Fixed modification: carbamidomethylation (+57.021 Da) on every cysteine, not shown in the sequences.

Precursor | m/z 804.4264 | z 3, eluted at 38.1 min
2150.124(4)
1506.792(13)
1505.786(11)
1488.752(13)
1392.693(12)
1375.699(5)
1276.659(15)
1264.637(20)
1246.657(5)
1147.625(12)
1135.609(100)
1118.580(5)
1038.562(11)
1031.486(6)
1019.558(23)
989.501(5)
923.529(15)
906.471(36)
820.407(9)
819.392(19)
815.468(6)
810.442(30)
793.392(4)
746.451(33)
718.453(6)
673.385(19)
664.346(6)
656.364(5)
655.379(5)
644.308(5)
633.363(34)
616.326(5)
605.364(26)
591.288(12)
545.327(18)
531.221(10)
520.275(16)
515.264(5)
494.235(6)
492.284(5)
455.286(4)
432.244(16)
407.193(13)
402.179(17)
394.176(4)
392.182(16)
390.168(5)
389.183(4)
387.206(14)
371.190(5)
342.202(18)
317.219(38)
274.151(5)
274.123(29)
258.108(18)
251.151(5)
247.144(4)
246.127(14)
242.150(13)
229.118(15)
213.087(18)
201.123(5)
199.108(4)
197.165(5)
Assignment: KYDLILCLQEPDIHQIDGLK
Certainty: 99%
Next best: none
Molecular formula: C108H175N27O33S; Theoretical neutral mass: 2410.2566 Da; Matched intensity: 91%; Bonds covered: 15 of 19; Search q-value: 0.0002; Taxon: Helicobacter pylori
Marked peaks:
y3: 317.219
y4: 432.244
y5: 545.327
y6: 673.385
y7: 810.442
y8: 923.529
y9: 1038.562
y10: 1135.609
y11: 1264.637
y12: 1392.693
y13: 1505.786
b3: 407.193
b4: 520.275
b5: 633.363
b6: 746.451
b7: 906.471
b8: 1019.558
b9: 1147.625
b10: 1276.659
b12: 1488.752
y6-18: 655.379
y6-17: 656.364
y10-17: 1118.580
y11-18: 1246.657
y12-17: 1375.699
b2-18: 274.151
b3-18: 389.183
b3-17: 390.168
b5-17: 616.326
a4: 492.284
a5: 605.364
a6: 718.453
internal DL-28: 201.123
internal PD: 213.087
internal DL: 229.118
internal LQ: 242.150
internal LC-28: 246.127
internal IH: 251.151
internal QE: 258.108
internal LC: 274.123
internal DLI: 342.202
internal LQE: 371.190
internal ILC: 387.206
internal YDL: 392.182
internal CLQ: 402.179
internal DLIL: 455.286
internal DIHQ: 494.235
internal LCLQ: 515.264
internal CLQE: 531.221
internal PDIHQ: 591.288
y13 13C: 1506.792

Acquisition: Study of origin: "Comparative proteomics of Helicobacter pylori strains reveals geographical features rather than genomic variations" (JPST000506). Sample details: organism: Helicobacter pylori. The proteins were cleaved with trypsin.